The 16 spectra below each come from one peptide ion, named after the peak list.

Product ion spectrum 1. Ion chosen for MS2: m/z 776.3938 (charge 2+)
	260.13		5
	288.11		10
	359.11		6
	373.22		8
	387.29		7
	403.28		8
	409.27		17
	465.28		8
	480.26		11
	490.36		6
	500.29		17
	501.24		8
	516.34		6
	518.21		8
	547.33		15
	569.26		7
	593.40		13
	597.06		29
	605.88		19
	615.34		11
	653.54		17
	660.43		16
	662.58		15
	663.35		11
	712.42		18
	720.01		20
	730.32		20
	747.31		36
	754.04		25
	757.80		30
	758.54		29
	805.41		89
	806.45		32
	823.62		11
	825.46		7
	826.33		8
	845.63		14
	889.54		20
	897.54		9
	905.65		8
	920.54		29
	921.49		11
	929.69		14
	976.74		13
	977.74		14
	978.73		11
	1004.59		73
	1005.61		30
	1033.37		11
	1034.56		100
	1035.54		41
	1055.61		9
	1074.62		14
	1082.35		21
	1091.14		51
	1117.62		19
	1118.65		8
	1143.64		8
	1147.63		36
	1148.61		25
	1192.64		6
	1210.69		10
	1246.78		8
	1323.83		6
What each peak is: 409.27: y3 +SFR, 480.26: y4 +A, 593.40: y5 +L, 805.41: y7 +PD, 403.28: y7(2+), 920.54: y8 +D, 1034.56: y9 +N, 1147.63: y10 +L, 1246.78: y11 +V, 747.31: b7, 1143.64: b11, 288.11: b3-H2O, 387.29: b4-H2O, 500.29: b5-H2O, 615.34: b6-NH3, 730.32: b7-NH3, 1055.61: b10-NH3, 490.36: a5, 518.21: b5 or y9(2+), 806.45: y7+i, 921.49: y8+i, 1035.54: y9+i, 1148.61: y10+i
Call: FGTVLNDPDLASFR
Assignment confidence: very strong, 99%
PTMs: none
Chemical formula: C70H106N18O22
Monoisotopic mass: 1550.7729 Da
Intensity explained: 45%
Bonds covered: 8 of 13
Neutral mass: 1550.773 Da

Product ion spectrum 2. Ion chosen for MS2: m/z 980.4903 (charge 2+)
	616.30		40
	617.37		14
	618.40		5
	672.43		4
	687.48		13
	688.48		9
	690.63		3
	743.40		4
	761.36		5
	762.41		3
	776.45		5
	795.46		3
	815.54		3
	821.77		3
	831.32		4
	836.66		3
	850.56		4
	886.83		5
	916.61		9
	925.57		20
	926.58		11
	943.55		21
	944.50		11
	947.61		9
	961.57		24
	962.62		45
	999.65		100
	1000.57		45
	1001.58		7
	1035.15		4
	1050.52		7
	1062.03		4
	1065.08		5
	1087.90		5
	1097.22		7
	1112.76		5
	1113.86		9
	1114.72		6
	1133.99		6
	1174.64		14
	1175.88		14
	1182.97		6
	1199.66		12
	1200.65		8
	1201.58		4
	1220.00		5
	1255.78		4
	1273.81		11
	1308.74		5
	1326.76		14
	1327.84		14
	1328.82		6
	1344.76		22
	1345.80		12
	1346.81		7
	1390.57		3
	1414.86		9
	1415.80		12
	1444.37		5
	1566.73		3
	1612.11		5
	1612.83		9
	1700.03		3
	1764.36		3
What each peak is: 687.48: y7, 815.54: y8 +Q, 999.65: y10 +PS, 1112.76: y11 +L, 1199.66: y12 +S, 1327.84: y14 +GA, 1414.86: y15 +S, 761.36: b8, 961.57: b10 +SL, 1273.81: b13 +PSQ, 1344.76: b14 +A, 672.43: b7-H2O, 743.40: b8-H2O, 831.32: b9-NH3, 943.55: b10-H2O, 1255.78: b13-H2O, 1326.76: b14-H2O, 616.30: y6 or b6-NH3, 762.41: b8+i, 1000.57: y10+i, 1200.65: y12+i, 1328.82: y14+i, 1345.80: b14+i
Call: STTQQSGASLPSQAPGLSSR
Assignment confidence: very strong, 99%
PTMs: none
Chemical formula: C79H134N26O32
Monoisotopic mass: 1958.9657 Da
Intensity explained: 55%
Bonds covered: 8 of 19
Neutral mass: 1958.966 Da

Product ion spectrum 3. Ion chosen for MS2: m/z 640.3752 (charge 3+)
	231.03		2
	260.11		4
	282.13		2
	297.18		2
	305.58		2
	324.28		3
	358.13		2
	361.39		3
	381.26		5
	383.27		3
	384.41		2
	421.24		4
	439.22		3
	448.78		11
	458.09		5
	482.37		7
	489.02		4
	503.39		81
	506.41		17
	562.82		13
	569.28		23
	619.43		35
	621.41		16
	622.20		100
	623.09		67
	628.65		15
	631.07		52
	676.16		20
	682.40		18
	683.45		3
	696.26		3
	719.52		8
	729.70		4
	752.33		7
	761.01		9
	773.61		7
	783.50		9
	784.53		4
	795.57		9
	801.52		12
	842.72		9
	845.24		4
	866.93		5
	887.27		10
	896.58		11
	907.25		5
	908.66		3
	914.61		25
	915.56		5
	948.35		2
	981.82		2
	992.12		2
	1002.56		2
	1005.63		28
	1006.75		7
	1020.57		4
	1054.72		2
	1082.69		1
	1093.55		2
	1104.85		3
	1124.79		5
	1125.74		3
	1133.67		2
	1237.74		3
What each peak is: 381.26: y3 +YAK, 482.37: y4 +T, 569.28: y5 +S, 682.40: y6 +L, 795.57: y7 +L, 908.66: y8 +I, 1005.63: y9 +P, 503.39: y9(2+), 801.52: b8, 914.61: b9 +I, 506.41: b10(2+) +P, 1124.79: b11 +I, 562.82: b11(2+), 1237.74: b12 +L, 619.43: b12(2+), 676.16: b13(2+) +L, 719.52: b14(2+) +S, 887.27: b17(2+) +TYA, 783.50: b8-H2O, 896.58: b9-H2O, 448.78: b9-H2O(2+), 761.01: b15-H2O(2+), 842.72: b16-H2O(2+), 383.27: a4, 683.45: y6+i, 784.53: b8-H2O+i, 915.56: b9+i, 1006.75: y9+i, 1125.74: b11+i
Call: LPTVSTTTIPILLSTYAK
Assignment confidence: strong, 90%
PTMs: none
Chemical formula: C89H151N19O27
Monoisotopic mass: 1918.1027 Da
Intensity explained: 54%
Bonds covered: 9 of 17
Neutral mass: 1918.104 Da

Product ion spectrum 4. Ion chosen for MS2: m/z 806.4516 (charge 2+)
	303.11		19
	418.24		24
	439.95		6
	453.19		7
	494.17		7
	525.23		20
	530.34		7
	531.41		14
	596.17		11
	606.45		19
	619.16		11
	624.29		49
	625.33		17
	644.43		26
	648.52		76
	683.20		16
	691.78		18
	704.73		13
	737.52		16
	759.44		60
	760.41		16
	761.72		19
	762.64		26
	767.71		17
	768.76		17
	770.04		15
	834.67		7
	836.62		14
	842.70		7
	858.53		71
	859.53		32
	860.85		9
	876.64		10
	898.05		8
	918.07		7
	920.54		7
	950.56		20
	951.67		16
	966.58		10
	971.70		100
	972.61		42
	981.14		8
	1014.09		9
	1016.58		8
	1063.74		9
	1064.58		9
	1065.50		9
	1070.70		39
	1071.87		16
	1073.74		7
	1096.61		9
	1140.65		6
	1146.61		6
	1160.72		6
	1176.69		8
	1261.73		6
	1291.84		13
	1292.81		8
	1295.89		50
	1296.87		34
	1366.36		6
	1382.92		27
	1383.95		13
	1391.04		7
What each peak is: 303.11: y3 +VGK, 418.24: y4 +D, 531.41: y5 +L, 644.43: y6 +L, 759.44: y7 +D, 858.53: y8 +V, 971.70: y9 +I, 1070.70: y10 +V, 1295.89: y12 +PQ, 648.52: y12(2+), 1382.92: y13 +S, 525.23: b5-NH3, 624.29: b6-NH3, 950.56: b9-H2O, 1176.69: b11-H2O, 625.33: b6-NH3+i, 760.41: y7+i, 859.53: y8+i, 972.61: y9+i, 1071.87: y10+i, 1296.87: y12+i, 1383.95: y13+i
Call: QTSPQVIVDLLDVGK
Assignment confidence: very strong, 99%
PTMs: none
Chemical formula: C71H122N18O24
Monoisotopic mass: 1610.8879 Da
Intensity explained: 63%
Bonds covered: 10 of 14
Neutral mass: 1610.889 Da

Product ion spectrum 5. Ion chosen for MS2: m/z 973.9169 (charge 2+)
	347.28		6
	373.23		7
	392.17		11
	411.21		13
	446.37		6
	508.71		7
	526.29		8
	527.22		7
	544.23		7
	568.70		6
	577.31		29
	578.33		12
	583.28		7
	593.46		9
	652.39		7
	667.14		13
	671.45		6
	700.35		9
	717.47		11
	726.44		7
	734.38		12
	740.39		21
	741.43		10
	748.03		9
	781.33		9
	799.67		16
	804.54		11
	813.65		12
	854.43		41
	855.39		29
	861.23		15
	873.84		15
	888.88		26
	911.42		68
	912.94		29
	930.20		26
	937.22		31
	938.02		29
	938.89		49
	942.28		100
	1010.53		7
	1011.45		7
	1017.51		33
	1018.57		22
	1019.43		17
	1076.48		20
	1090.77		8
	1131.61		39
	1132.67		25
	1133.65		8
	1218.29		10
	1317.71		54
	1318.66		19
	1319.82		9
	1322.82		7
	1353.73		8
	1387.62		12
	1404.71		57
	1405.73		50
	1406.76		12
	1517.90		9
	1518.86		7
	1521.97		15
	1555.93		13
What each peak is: 392.17: y3 +C[Carbamidomethyl]GR, 577.31: y5 +GQ, 740.39: y6 +Y, 854.43: y7 +N, 1017.51: y8 +Y, 1131.61: y9 +N, 1317.71: y10 +W, 1404.71: y11 +S, 1387.62: y11-NH3, 526.29: b5-NH3, 1076.48: b9-NH3, 1353.73: b11-NH3, 578.33: y5+i, 741.43: y6+i, 1018.57: y8+i, 1132.67: y9+i, 1318.66: y10+i, 1405.73: y11+i
Call: GPM[Oxidation]QLSWNYNYGQC[Carbamidomethyl]GR
Assignment confidence: very strong, 98%
PTMs: oxidation on M3 and carbamidomethylation on C14
Chemical formula: C83H119N25O26S2
Monoisotopic mass: 1945.8200 Da
Intensity explained: 39%
Bonds covered: 8 of 15
Neutral mass: 1945.819 Da

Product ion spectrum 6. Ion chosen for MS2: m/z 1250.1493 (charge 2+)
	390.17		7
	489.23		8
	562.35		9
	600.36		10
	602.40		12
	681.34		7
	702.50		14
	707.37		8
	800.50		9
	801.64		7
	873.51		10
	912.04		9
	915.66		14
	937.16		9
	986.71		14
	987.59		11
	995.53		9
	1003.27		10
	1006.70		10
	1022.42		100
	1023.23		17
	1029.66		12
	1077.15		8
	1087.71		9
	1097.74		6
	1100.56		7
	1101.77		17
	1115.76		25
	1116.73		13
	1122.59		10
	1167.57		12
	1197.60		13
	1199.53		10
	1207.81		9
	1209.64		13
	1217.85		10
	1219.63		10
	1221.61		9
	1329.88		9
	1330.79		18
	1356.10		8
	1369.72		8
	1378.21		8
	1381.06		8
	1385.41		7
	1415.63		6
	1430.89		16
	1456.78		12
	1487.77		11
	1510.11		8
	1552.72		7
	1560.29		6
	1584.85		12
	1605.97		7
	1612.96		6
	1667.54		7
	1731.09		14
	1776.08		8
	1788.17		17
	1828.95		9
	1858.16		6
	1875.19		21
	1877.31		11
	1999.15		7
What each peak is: 390.17: y4, 489.23: y5 +V, 602.40: y6 +L, 800.50: y8 +VV, 915.66: y9 +D, 986.71: y10 +A, 1115.76: y11 +E, 1329.88: y13 +TL, 1430.89: y14 +T, 1731.09: y17 +GDQ, 1788.17: y18 +G, 1875.19: y19 +S, 1022.42: y21(2+) +PA, 1584.85: b16, 1097.74: y11-H2O, 1858.16: y19-NH3, 987.59: y10+i, 1116.73: y11+i
Call: LTLEPASGGDQTTLEADVVLVSAGR
Assignment confidence: very strong, 99%
PTMs: none
Chemical formula: C106H179N29O40
Monoisotopic mass: 2498.2864 Da
Intensity explained: 42%
Bonds covered: 13 of 24
Neutral mass: 2498.284 Da

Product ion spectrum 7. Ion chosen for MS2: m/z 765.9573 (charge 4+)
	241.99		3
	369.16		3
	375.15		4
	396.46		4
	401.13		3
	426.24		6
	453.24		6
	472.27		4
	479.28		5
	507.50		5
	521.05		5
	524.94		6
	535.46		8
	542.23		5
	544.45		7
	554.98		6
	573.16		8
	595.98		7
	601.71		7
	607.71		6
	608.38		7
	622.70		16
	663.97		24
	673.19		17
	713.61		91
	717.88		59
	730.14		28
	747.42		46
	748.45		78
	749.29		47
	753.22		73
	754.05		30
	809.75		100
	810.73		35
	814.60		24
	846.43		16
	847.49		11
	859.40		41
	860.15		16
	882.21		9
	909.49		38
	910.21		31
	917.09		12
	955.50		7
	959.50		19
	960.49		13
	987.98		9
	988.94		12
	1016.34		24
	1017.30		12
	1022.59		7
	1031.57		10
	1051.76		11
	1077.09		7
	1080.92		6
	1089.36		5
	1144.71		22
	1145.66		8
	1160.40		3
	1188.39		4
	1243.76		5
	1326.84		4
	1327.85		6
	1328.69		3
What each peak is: 717.88: y13(2+), 753.22: y14(2+) +A, 809.75: y15(2+) +L, 859.40: y16(2+) +V, 909.49: y17(2+) +T, 987.98: y19(2+) +GV, 1016.34: y20(2+) +G, 1051.76: y21(2+) +A, 846.43: b8, 1144.71: b12, 1243.76: b13 +V, 673.19: b14(2+) +T, 814.60: b17(2+) +VLA, 1326.84: b14-H2O, 713.61: b15-H2O(2+), 959.50: b9 or y18(2+), 1145.66: b12+i
Call: FGSENPTIIAGGVTVLAVPLILSLVLNKPK
Assignment confidence: strong, 90%
PTMs: none
Chemical formula: C143H242N34O39
Monoisotopic mass: 3059.7998 Da
Intensity explained: 49%
Bonds covered: 10 of 29
Neutral mass: 3059.800 Da

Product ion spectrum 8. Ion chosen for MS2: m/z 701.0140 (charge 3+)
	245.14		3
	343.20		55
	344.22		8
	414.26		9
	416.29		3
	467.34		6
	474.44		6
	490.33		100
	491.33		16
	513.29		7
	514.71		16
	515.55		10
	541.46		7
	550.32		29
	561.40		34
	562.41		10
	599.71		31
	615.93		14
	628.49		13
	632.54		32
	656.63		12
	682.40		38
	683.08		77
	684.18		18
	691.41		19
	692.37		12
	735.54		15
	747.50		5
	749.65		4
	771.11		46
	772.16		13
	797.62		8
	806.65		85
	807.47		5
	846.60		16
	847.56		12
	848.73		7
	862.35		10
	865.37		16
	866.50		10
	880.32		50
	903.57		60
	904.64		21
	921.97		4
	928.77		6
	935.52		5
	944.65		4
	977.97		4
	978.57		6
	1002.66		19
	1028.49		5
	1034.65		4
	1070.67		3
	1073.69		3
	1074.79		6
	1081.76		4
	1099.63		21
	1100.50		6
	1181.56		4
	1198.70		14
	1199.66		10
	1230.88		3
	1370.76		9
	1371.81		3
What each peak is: 343.20: y3 +PVK, 490.33: y4 +F, 561.40: y5 +A, 632.54: y6 +A, 846.60: y8 +DV, 903.57: y9 +G, 1002.66: y10 +V, 1073.69: y11 +A, 865.37: b8, 1028.49: b9 +Y, 1099.63: b10 +A, 1198.70: b11 +V, 599.71: b11(2+), 628.49: b12(2+) +G, 1370.76: b13 +D, 735.54: b14(2+) +V, 771.11: b15(2+) +A, 806.65: b16(2+) +A, 880.32: b17(2+) +F, 928.77: b18(2+) +P, 541.46: b10-H2O(2+), 1181.56: b11-NH3, 797.62: b16-H2O(2+), 550.32: b10(2+) or a5, 491.33: y4+i, 562.41: y5+i, 866.50: b8+i, 904.64: y9+i, 1100.50: b10+i, 1199.66: b11+i, 1371.81: b13+i
Call: M[Oxidation]QTSNTSVYAVGDVAAFPVK
Assignment confidence: very strong, 99%
PTMs: oxidation on M1
Chemical formula: C92H145N23O31S
Monoisotopic mass: 2100.0198 Da
Intensity explained: 68%
Bonds covered: 11 of 19
Neutral mass: 2100.020 Da

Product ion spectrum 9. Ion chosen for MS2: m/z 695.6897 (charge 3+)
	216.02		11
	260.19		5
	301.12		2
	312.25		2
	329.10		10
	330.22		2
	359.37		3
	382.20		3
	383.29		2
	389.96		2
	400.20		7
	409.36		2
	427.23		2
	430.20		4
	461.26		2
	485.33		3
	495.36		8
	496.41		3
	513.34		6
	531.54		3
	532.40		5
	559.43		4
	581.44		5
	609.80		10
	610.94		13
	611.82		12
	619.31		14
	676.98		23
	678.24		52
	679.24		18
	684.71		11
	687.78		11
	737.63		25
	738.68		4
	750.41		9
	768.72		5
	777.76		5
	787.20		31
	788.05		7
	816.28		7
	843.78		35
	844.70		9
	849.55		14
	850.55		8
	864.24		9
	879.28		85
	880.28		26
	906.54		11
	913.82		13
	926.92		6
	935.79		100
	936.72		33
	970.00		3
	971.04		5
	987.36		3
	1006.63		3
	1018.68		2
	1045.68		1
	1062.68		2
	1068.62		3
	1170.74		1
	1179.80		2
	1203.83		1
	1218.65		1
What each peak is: 260.19: y2 +LK, 359.37: y3 +V, 430.20: y4 +A, 216.02: y4(2+), 559.43: y5 +E, 619.31: y12(2+), 816.28: y16(2+), 750.41: b7, 849.55: b8 +V, 864.24: b17(2+), 913.82: b18(2+) +V, 1062.68: b11-H2O, 427.23: a4, 906.54: y8 or b9, 850.55: b8+i
Call: FGSYPVVVGSSVEM[Oxidation]AEAVLK
Assignment confidence: strong, 90%
PTMs: oxidation on M14
Chemical formula: C94H149N21O30S
Monoisotopic mass: 2084.0500 Da
Intensity explained: 16%
Bonds covered: 7 of 19
Neutral mass: 2084.047 Da

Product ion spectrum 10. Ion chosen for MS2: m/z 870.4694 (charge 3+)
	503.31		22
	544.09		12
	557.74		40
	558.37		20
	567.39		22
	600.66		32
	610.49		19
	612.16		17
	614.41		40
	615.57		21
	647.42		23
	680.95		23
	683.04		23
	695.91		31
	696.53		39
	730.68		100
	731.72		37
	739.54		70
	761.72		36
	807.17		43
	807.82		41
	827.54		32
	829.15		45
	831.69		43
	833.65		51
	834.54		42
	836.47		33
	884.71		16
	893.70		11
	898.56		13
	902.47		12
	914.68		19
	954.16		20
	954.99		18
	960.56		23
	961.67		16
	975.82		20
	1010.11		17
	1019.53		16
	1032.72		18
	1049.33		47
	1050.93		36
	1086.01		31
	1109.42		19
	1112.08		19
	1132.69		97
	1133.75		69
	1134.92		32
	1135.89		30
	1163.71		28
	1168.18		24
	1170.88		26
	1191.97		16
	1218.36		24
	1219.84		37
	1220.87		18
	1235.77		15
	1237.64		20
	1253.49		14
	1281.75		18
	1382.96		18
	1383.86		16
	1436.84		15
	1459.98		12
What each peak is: 1132.69: y10, 1219.84: y11 +S, 610.49: y11(2+), 1382.96: y12 +Y, 1086.01: y19(2+), 1170.88: y21(2+) +AV, 761.72: b8, 898.56: b9 +H, 614.41: b12(2+) +SEI, 695.91: b13(2+) +Y, 739.54: b14(2+) +S, 730.68: b14-H2O(2+), 1133.75: y10+i, 1220.87: y11+i, 1383.86: y12+i
Call: VGLAVAIHHSEIYSPGISFLELEK
Assignment confidence: strong, 90%
PTMs: none
Chemical formula: C121H189N29O35
Monoisotopic mass: 2608.3901 Da
Intensity explained: 33%
Bonds covered: 7 of 23
Neutral mass: 2608.386 Da

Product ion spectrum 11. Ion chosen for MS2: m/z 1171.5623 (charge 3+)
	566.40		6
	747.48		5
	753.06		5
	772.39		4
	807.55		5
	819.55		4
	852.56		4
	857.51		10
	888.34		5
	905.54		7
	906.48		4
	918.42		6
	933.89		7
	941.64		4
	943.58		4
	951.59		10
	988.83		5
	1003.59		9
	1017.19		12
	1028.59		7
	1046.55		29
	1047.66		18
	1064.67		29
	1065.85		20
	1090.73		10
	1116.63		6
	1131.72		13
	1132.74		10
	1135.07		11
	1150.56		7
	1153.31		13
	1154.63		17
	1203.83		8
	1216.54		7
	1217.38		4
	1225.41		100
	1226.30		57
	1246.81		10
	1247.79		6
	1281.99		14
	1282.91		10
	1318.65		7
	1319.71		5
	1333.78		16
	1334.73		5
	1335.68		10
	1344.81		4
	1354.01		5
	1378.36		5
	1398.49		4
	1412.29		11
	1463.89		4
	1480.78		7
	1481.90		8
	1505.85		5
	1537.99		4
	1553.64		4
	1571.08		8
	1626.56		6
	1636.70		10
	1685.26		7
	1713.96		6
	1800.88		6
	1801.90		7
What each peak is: 747.48: y7, 905.54: y9 +GT, 1131.72: y11 +PE, 566.40: y11(2+), 1246.81: y12 +D, 1713.96: y17, 857.51: y17(2+), 988.83: y19(2+) +FD, 1017.19: y20(2+) +G, 1225.41: y24(2+), 1281.99: y25(2+) +L, 1354.01: y27(2+) +GS, 807.55: b7, 951.59: b9 +GS, 1064.67: b10 +L, 1480.78: b14, 1537.99: b15 +G, 1412.29: b28(2+), 1571.08: b31(2+) +GFI, 1344.81: y27-H2O(2+), 1046.55: b10-H2O, 1463.89: b14-NH3, 1626.56: b32-H2O(2+), 1090.73: y21(2+) or b21(2+), 1333.78: y13 or b13, 906.48: y9+i, 1065.85: b10+i, 1132.74: y11+i, 1247.79: y12+i, 1481.90: b14+i
Call: QSLSYLDGSLPGDFGFDPLGLSDPEGTGGFIEPK
Assignment confidence: strong, 90%
PTMs: none
Chemical formula: C159H234N36O54
Monoisotopic mass: 3511.6671 Da
Intensity explained: 57%
Bonds covered: 12 of 33
Neutral mass: 3511.665 Da

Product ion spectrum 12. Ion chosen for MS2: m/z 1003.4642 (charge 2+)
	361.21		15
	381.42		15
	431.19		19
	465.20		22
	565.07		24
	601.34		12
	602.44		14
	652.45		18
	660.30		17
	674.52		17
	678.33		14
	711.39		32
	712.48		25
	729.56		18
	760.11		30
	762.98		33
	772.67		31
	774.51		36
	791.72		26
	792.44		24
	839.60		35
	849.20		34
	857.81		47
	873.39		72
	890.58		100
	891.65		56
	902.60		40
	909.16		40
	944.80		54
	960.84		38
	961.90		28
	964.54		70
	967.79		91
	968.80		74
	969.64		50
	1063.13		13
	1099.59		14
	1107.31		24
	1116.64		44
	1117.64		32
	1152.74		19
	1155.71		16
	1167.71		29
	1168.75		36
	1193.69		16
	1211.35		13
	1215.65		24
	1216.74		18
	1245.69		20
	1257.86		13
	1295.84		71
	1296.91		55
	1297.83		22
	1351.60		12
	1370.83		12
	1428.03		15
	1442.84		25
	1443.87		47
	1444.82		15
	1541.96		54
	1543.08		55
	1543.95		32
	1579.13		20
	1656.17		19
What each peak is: 465.20: y4, 711.39: y6 +FV, 839.60: y7 +Q, 1116.64: y9 +NY, 1215.65: y10 +V, 791.72: b8, 890.58: b9 +V, 1167.71: b11 +NY, 1295.84: b12 +Q, 1442.84: b13 +F, 1541.96: b14 +V, 1099.59: y9-NH3, 774.51: b8-NH3, 891.65: b9+i, 1117.64: y9+i, 1216.74: y10+i, 1296.91: b12+i, 1543.08: b14+i
Call: GNAQGHLIVNYQFVNC[Carbamidomethyl]GD
Assignment confidence: very strong, 99%
PTMs: carbamidomethylation on C16
Chemical formula: C86H128N26O28S
Monoisotopic mass: 2004.9112 Da
Intensity explained: 35%
Bonds covered: 6 of 17
Neutral mass: 2004.914 Da

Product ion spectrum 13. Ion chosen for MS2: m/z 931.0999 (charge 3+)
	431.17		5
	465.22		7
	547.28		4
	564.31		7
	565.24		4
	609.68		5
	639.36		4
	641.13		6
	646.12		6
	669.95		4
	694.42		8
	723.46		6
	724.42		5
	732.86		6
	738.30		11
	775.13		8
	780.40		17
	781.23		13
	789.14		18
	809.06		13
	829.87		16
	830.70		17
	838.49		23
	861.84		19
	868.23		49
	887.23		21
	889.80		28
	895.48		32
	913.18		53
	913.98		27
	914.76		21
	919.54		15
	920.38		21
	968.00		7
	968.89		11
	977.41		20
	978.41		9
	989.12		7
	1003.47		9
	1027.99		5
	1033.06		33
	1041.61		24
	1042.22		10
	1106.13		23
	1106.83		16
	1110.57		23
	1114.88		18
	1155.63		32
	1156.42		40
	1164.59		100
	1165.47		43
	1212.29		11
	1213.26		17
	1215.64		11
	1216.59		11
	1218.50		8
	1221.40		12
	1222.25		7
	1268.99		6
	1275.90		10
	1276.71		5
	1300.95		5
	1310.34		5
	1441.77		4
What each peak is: 465.22: y4, 564.31: y5 +V, 1215.64: y10, 1441.77: y12 +LI, 1003.47: y18(2+), 1275.90: y23(2+), 1156.42: b11, 789.14: b15(2+), 838.49: b16(2+) +V, 895.48: b17(2+) +N, 977.41: b18(2+) +Y, 1114.88: b20(2+) +QF, 1221.40: b22(2+) +VN, 868.23: b23(3+) +C[Carbamidomethyl], 547.28: y5-NH3, 723.46: b14-H2O(2+), 968.00: b18-H2O(2+), 1212.29: b22-H2O(2+), 1216.59: y10+i
Call: QIDTDGRGNAQGHLIVNYQFVNC[Carbamidomethyl]GD
Assignment confidence: very strong, 99%
PTMs: carbamidomethylation on C23
Chemical formula: C117H179N37O41S
Monoisotopic mass: 2790.2780 Da
Intensity explained: 29%
Bonds covered: 12 of 24
Neutral mass: 2790.278 Da

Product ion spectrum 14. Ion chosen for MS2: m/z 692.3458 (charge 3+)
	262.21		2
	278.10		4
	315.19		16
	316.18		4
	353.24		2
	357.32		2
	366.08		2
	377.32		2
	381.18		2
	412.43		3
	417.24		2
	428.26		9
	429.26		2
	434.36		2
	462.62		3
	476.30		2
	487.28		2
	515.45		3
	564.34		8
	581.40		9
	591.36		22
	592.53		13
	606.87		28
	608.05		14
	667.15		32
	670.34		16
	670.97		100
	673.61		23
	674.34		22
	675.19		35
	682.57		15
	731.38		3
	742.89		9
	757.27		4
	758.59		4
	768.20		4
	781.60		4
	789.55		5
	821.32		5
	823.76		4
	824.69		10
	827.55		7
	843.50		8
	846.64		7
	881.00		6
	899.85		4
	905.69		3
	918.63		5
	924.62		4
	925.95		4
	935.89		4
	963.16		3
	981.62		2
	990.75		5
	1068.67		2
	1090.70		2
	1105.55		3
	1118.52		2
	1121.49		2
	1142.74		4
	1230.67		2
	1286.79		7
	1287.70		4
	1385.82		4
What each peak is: 315.19: y3 +PAK, 428.26: y4 +I, 591.36: y5 +Y, 789.55: y7 +VV, 846.64: y8 +G, 990.75: y10 +GS, 899.85: y17(2+), 278.10: b2 +YN, 377.32: b3 +V, 434.36: b4 +G, 581.40: b5 +F, 843.50: b7 +DF, 1142.74: b10 +NQG, 1286.79: b12 +SG, 1385.82: b13 +V, 742.89: b14(2+) +V, 824.69: b15(2+) +Y, 881.00: b16(2+) +I, 673.61: y6-NH3, 564.34: b5-NH3, 429.26: y4+i, 1287.70: b12+i
Call: YNVGFDFNQGSGVVYIPAK
Assignment confidence: very strong, 99%
PTMs: none
Chemical formula: C97H139N23O28
Monoisotopic mass: 2074.0160 Da
Intensity explained: 31%
Bonds covered: 13 of 18
Neutral mass: 2074.016 Da

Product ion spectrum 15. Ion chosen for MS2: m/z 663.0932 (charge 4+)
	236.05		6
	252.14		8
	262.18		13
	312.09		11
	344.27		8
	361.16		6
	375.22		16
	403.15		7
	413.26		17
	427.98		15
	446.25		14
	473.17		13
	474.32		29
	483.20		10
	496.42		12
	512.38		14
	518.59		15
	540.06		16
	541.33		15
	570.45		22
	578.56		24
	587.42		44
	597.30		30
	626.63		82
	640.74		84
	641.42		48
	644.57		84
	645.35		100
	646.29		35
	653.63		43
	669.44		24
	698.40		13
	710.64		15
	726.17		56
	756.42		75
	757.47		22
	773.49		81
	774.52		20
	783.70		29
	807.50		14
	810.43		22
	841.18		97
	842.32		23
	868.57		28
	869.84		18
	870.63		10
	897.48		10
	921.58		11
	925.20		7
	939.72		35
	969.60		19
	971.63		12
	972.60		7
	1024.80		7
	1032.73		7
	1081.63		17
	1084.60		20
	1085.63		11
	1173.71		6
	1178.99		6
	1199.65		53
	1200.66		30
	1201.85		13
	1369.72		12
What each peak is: 312.09: y2 +HR, 868.57: y8, 640.74: y12(2+), 427.98: y12(3+), 726.17: y14(2+) +LG, 626.63: y18(3+), 375.22: b3 +IFN, 474.32: b4 +V, 587.42: b5 +L, 644.57: b6 +G, 773.49: b7 +E, 1199.65: b11, 1369.72: b13 +LG, 570.45: b5-NH3, 756.42: b7-NH3, 669.44: y13(2+) or y19(3+), 783.70: y15(2+) or b15(2+), 841.18: y16(2+) or b16(2+), 969.60: y9 or b9, 1084.60: y10 or b10, 757.47: b7-NH3+i, 774.52: b7+i, 1200.66: b11+i
Call: IFNVLGEPVDDLGPVDTGTTSPIHR
Assignment confidence: very strong, 99%
PTMs: none
Chemical formula: C117H185N31O39
Monoisotopic mass: 2648.3446 Da
Intensity explained: 57%
Bonds covered: 9 of 24
Neutral mass: 2648.344 Da

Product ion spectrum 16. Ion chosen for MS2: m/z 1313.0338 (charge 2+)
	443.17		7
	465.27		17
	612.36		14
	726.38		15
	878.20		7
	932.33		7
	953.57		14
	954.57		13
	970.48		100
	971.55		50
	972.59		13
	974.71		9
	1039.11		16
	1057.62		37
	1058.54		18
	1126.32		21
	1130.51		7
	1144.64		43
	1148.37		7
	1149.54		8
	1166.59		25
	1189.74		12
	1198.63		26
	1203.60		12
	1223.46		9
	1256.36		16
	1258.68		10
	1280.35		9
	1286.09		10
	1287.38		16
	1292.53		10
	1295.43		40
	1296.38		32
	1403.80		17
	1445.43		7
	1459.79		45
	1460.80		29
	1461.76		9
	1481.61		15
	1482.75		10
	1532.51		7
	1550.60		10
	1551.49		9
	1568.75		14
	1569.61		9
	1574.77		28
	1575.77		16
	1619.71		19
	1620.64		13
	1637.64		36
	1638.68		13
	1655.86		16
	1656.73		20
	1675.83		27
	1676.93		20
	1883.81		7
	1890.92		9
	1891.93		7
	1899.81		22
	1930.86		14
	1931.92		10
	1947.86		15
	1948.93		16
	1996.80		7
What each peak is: 465.27: y4, 612.36: y5 +F, 726.38: y6 +N, 970.48: y8 +PF, 1057.62: y9 +S, 1144.64: y10 +S, 1258.68: y11 +N, 1459.79: y14 +GSG, 1574.77: y15 +D, 1675.83: y16 +T, 1890.92: y18 +SQ, 1947.86: y19 +G, 974.71: y19(2+), 1039.11: y20(2+) +E, 1126.32: y22(2+) +SS, 1166.59: b12, 1223.46: b13 +G, 1481.61: b16 +SGN, 1568.75: b17 +S, 1899.81: b20 +SPF, 953.57: y8-NH3, 1930.86: y19-NH3, 932.33: b10-H2O, 1148.37: b12-H2O, 1149.54: b12-NH3, 1292.53: b14-H2O, 1550.60: b17-H2O, 1637.64: b18-H2O, 1996.80: b21-NH3, 971.55: y8+i, 1058.54: y9+i, 1460.80: y14+i, 1482.75: b16+i, 1551.49: b17-H2O+i, 1569.61: b17+i, 1575.77: y15+i, 1676.93: y16+i, 1891.93: y18+i, 1931.92: y19-NH3+i, 1948.93: y19+i
Call: DDGSSSEGSQTDGSGNSSPFNFNFGK
Assignment confidence: very strong, 99%
PTMs: none
Chemical formula: C107H153N31O47
Monoisotopic mass: 2624.0535 Da
Intensity explained: 70%
Bonds covered: 15 of 25
Neutral mass: 2624.053 Da

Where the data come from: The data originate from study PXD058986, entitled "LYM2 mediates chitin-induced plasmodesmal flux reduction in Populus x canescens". Sample origin: Populus tremula x Populus alba. Digestion enzyme: trypsin. Data acquired on LTQ Orbitrap Velos. MS2 resolution: low (0.5 m/z tolerance).